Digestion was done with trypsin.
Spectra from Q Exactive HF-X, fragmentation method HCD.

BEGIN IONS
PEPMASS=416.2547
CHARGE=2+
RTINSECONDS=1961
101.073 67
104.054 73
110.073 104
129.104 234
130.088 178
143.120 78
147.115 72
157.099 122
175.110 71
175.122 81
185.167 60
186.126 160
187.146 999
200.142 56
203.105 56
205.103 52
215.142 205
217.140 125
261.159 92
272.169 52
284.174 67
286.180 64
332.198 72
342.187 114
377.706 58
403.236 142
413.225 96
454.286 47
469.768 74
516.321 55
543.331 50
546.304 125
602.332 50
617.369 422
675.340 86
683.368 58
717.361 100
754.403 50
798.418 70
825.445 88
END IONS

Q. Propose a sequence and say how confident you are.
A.
1. TITLAANK, probability 0.99

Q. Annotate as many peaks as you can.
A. a2 = 187.15; y6 = 617.37; y1-H2O = 129.10; b2 = 215.14; y1-NH3 = 130.09; y4 = 403.24; y2 = 261.16; y3 = 332.20; y1 = 147.12; int(TLA) = 286.18; y5 = 516.32

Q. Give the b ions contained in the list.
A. b2.

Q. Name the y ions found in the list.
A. y1, y2, y3, y4, y5 and y6.

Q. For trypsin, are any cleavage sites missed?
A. Missed sites: 0.